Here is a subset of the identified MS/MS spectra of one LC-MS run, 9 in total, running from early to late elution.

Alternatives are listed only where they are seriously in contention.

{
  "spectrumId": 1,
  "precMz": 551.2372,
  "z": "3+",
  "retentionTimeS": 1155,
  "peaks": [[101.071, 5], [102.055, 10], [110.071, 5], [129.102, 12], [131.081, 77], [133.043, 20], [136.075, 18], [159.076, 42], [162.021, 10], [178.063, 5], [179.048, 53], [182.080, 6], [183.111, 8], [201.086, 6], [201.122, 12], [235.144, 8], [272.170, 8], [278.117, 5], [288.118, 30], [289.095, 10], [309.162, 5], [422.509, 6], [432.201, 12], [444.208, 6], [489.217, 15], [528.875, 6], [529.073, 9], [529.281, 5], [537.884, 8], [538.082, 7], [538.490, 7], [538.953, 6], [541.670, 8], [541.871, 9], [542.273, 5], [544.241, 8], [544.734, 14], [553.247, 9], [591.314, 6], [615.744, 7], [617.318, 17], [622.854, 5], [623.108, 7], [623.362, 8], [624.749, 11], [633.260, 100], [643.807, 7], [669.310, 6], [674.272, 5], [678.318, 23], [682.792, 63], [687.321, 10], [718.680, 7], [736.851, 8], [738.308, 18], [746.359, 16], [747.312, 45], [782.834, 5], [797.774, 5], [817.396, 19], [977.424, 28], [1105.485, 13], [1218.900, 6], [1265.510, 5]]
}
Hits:
1. SAEVC(+57.02)QC(+57.02)AEGKC(+57.02)PR | 0.99
Fragment matches: y2 272.170, y3 432.201, y5 617.318, y5^2 309.162, y6 746.359, y7 817.396, y8 977.424, y8^2 489.217, y9 1105.485, y9^2 553.247, y10 1265.510, y10^2 633.260, y11^2 682.792, y12^2 747.312, y13^2 782.834, b2 159.076, b3 288.118, y9-18^2 544.241, y9-17^2 544.734, y10-17^2 624.749, y12-18^2 738.308, a2 131.081, int(AE) 201.086, int(C(+57.02)Q) 289.095, immonium Q 101.071, immonium E 102.055, immonium C(cam) 133.043

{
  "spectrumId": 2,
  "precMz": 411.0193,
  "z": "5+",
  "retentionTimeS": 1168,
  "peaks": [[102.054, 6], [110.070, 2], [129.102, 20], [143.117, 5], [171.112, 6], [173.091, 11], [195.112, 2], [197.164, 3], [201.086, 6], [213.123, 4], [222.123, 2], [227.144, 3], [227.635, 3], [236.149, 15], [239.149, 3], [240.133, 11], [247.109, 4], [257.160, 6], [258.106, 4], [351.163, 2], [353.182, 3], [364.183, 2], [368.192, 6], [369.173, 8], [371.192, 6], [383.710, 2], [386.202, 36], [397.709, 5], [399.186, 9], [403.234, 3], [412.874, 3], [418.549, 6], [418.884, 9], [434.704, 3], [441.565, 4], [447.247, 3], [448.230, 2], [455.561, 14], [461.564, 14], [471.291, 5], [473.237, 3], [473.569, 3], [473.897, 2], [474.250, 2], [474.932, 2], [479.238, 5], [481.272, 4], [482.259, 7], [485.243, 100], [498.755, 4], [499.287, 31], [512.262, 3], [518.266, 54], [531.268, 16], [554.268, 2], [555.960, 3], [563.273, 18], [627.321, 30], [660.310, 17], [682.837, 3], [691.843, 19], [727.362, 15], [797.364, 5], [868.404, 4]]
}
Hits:
1. KQEIVAEKEKAHEGARPM | 0.99
Fragment matches: y2 247.109, y4 474.250, y5 531.268, y6 660.310, y7 797.364, y7^2 399.186, y8 868.404, y8^2 434.704, y9^2 498.755, y10^2 563.273, y11^2 627.321, y11^3 418.549, y12^2 691.843, y12^3 461.564, y13^2 727.362, y13^3 485.243, y14^3 518.266, y15^3 555.960, b2 257.160, b3 386.202, b4 499.287, y10-18^2 554.268, y12-18^2 682.837, b2-18 239.149, b2-17 240.133, b3-18 368.192, b3-17 369.173, b4-18 481.272, b4-17 482.259, a4 471.291, int(VA-28) 143.117, int(VA) 171.112, int(AE-28) 173.091, int(AE) 201.086, int(QE) 258.106, int(QEI-18) 353.182, int(QEI) 371.192, immonium E 102.054, immonium H 110.070, y11^3 iso1 418.884

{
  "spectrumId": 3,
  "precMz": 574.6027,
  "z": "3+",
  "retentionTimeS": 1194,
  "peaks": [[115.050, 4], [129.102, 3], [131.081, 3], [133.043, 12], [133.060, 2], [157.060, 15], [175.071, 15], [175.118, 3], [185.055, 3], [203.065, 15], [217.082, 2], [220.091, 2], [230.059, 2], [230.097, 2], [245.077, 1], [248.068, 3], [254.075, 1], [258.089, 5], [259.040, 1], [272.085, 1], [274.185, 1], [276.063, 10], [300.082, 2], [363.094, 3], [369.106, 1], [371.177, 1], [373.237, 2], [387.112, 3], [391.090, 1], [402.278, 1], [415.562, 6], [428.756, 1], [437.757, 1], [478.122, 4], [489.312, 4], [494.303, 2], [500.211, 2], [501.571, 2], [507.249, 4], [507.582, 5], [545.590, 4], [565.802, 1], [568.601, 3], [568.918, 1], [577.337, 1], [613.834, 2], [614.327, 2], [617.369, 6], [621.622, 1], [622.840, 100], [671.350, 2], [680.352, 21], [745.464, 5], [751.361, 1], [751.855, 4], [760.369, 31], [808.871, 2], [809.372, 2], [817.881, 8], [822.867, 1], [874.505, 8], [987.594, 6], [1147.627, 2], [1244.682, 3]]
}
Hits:
1. SDC(+57.02)DPC(+57.02)IEKQSKVR | 0.99
Fragment matches: y1 175.118, y2 274.185, y3 402.278, y4 489.312, y5 617.369, y6 745.464, y6^2 373.237, y7 874.505, y7^2 437.757, y8 987.594, y8^2 494.303, y9 1147.627, y10 1244.682, y10^2 622.840, y11^2 680.352, y12^2 760.369, y12^3 507.249, y13^2 817.881, y13^3 545.590, b2 203.065, b3 363.094, b4 478.122, y7-18^2 428.756, y9-17^2 565.802, y10-18^2 613.834, y10-17^2 614.327, y11-18^2 671.350, y12-18^2 751.361, y12-17^2 751.855, y13-18^2 808.871, y13-17^2 809.372, b2-18 185.055, a2 175.071, parent-18^3 568.601, parent-17^3 568.918, int(PC(+57.02)-28) 230.097, int(DC(+57.02)-28) 248.068, int(PC(+57.02)) 258.089, int(DC(+57.02)) 276.063, int(DC(+57.02)D) 391.090, immonium C(cam) 133.043, y12^3 iso1 507.582

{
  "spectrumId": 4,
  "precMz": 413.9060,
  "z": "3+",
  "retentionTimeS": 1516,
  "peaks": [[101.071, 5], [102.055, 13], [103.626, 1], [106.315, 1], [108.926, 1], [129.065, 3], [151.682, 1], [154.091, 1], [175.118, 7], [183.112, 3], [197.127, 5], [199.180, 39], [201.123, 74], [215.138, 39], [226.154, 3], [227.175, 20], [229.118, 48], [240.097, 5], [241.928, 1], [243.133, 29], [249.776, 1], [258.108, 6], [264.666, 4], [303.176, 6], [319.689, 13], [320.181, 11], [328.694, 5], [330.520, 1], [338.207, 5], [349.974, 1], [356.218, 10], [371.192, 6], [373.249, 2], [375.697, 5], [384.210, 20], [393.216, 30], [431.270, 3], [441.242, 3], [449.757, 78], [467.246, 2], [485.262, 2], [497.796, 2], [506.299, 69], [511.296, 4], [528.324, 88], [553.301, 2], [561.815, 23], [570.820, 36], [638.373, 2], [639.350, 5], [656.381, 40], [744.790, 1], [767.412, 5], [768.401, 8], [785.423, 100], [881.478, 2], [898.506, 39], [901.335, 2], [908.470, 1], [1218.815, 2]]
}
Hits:
1. VEIIEQPKQR | 0.99
Fragment matches: y1 175.118, y2 303.176, y3 431.270, y4 528.324, y4^2 264.666, y5 656.381, y5^2 328.694, y6 785.423, y6^2 393.216, y7 898.506, y7^2 449.757, y8^2 506.299, y9^2 570.820, b2 229.118, y4-17 511.296, y5-17 639.350, y5-17^2 320.181, y6-18 767.412, y6-17 768.401, y6-18^2 384.210, y7-17 881.478, y7-17^2 441.242, y9-18^2 561.815, a2 201.123, int(II-28) 199.180, int(EI-28) 215.138, int(PK) 226.154, int(II) 227.175, int(EQ-18) 240.097, int(EI) 243.133, int(EQ) 258.108, int(EII-18) 338.207, int(EII) 356.218, int(IEQ) 371.192, int(EIIE) 485.262, immonium Q 101.071, immonium E 102.055

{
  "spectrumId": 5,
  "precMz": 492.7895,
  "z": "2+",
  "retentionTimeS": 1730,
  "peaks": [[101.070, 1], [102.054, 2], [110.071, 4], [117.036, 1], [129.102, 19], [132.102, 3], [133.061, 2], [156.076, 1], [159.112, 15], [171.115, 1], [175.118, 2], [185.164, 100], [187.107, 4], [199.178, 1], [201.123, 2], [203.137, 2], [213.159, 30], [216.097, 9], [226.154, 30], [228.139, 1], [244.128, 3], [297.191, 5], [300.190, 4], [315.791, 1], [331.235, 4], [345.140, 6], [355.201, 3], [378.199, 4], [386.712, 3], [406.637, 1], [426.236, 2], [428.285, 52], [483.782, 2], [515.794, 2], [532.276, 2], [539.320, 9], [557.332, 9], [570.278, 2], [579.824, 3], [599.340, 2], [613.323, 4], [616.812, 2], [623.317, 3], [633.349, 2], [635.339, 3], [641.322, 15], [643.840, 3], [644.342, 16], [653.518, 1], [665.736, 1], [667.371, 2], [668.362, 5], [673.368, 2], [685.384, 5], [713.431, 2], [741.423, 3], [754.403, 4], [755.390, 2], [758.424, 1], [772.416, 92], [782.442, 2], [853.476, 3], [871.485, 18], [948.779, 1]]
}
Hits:
1. LVSQEPKAL | 0.99
Fragment matches: y1 132.102, y2 203.137, y3 331.235, y4 428.285, y5 557.332, y6 685.384, y7 772.416, y7^2 386.712, y8 871.485, b2 213.159, b3 300.190, b7 782.442, b8 853.476, y5-18 539.320, y6-18 667.371, y6-17 668.362, y7-18 754.403, y7-17 755.390, y7-17^2 378.199, a2 185.164, parent-18^2 483.782, int(VS-28) 159.112, int(VS) 187.107, int(SQ) 216.097, int(PK) 226.154, int(PKA) 297.191, int(SQE) 345.140, int(EPKA) 426.236, immonium Q 101.070, immonium E 102.054

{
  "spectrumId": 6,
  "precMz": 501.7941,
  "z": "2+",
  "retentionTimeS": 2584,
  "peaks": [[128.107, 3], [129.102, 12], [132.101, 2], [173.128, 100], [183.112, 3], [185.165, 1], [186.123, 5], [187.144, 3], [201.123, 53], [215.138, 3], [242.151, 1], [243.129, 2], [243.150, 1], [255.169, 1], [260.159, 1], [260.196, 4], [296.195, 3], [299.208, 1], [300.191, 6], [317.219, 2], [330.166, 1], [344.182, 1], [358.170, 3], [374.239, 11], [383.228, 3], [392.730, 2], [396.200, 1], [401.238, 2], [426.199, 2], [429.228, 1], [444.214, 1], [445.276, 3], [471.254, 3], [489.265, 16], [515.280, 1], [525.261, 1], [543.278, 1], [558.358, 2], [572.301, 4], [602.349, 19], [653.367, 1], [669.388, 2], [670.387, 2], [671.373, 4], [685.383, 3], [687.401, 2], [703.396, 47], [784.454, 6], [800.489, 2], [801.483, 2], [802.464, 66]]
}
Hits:
1. SIVTLDGGKL | 0.99
Fragment matches: y1 132.101, y2 260.196, y3 317.219, y4 374.239, y5 489.265, y6 602.349, y7 703.396, y8 802.464, b2 201.123, b3 300.191, b4 401.238, y3-18 299.208, y5-18 471.254, y7-18 685.383, y8-18 784.454, y8-18^2 392.730, b2-18 183.112, b4-18 383.228, a2 173.128, int(GK) 186.123, int(TL-28) 187.144, int(TL) 215.138, int(TLD) 330.166, int(DGGK) 358.170

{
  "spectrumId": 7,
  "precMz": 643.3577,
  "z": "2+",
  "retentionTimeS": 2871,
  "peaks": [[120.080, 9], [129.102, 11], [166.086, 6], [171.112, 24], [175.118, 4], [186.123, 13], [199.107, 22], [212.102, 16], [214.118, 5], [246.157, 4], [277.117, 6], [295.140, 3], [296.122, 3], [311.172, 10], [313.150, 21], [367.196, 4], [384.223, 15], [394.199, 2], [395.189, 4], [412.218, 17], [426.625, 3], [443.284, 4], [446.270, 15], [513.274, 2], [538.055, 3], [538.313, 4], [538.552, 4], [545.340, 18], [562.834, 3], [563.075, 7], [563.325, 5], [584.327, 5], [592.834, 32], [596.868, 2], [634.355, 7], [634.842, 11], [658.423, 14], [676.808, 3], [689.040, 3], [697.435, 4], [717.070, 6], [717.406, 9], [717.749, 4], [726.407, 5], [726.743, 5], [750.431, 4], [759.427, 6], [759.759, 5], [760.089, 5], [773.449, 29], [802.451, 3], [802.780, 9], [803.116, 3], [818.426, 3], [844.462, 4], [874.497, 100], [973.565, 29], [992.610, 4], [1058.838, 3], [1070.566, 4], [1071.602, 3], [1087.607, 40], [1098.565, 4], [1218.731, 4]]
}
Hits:
1. TPNVTDIVSIAR | 0.99
Fragment matches: y1 175.118, y2 246.157, y4 446.270, y5 545.340, y6 658.423, y7 773.449, y8 874.497, y9 973.565, y10 1087.607, y11^2 592.834, b2 199.107, b3 313.150, b4 412.218, b3-18 295.140, b3-17 296.122, b4-17 395.189, a2 171.112, a4 384.223, parent-18^2 634.355, parent-17^2 634.842, int(NV-28) 186.123, int(PN) 212.102, int(NV) 214.118, int(PNV) 311.172

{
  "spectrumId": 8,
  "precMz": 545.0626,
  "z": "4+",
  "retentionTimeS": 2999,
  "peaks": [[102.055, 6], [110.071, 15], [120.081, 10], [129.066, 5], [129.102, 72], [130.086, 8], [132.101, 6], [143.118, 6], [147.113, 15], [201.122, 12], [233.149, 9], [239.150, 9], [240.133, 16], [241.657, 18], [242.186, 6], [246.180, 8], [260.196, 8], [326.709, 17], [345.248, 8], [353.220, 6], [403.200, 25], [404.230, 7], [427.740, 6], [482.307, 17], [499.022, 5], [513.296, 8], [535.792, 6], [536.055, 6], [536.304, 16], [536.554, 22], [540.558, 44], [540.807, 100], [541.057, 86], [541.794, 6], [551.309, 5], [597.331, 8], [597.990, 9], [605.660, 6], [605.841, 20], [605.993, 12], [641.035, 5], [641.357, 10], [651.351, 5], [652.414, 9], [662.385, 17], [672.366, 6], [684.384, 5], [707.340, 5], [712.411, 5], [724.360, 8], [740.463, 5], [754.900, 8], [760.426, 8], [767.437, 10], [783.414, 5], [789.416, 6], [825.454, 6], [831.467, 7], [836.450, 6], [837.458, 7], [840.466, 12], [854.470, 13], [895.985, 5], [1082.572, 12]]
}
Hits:
1. QKLQNEILKDLSDGIHVVK | 0.99
Fragment matches: y1 147.113, y2 246.180, y3 345.248, y4 482.307, y4^2 241.657, y6 652.414, y6^2 326.709, y7 767.437, y10 1082.572, y10^2 541.794, y15^2 840.466, y17^3 641.035, b7 854.470, b7^2 427.740, b10^2 605.841, b10^3 404.230, b11^2 662.385, y1-18 129.102, y1-17 130.086, y15-18^2 831.467, y16-17^2 895.985, b2-18 239.150, b2-17 240.133, b2-18^2 120.081, b3-17 353.220, b6-17 724.360, b7-18 836.450, b10-17^2 597.331, b13-17^2 754.900, b14-17^2 783.414, parent-18^4 540.558, parent-17^4 540.807, int(LS) 201.122, int(KL) 242.186, immonium E 102.055, immonium H 110.071, parent-17^4 iso1 541.057

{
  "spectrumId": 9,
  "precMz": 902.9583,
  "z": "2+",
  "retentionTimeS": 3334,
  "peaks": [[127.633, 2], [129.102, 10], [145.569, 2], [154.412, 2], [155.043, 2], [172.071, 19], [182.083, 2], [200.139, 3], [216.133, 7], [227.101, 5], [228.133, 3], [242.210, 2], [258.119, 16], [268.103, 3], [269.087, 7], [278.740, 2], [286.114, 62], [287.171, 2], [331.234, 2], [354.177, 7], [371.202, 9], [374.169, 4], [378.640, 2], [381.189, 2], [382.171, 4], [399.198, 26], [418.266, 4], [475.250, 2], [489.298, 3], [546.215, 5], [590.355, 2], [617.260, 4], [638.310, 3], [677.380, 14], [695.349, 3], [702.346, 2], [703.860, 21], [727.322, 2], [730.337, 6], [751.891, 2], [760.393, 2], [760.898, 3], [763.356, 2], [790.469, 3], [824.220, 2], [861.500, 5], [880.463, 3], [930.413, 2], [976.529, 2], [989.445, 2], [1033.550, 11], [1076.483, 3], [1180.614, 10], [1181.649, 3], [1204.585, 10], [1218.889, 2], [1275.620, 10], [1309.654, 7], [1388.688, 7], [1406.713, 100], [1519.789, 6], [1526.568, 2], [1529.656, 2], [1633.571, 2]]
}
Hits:
1. NGNLPEFGDAISTASKAL | 0.99
Fragment matches: y3 331.234, y4 418.266, y5 489.298, y6 590.355, y7 677.380, y8 790.469, y9 861.500, y10 976.529, y11 1033.550, y12 1180.614, y13 1309.654, y14 1406.713, y14^2 703.860, y15 1519.789, y15^2 760.393, b2 172.071, b3 286.114, b4 399.198, y14-18 1388.688, y14-17^2 695.349, y15-17^2 751.891, b2-17 155.043, b3-18 268.103, b3-17 269.087, b4-18 381.189, b4-17 382.171, a3 258.119, a4 371.202, int(KA) 200.139, int(SK) 216.133, int(PE) 227.101, int(NL) 228.133, int(ASK) 287.171, int(PEF) 374.169, int(PEFGD) 546.215, y15^2 iso1 760.898

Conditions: The biological source of the sample is Homo sapiens. Acquired with HCD fragmentation.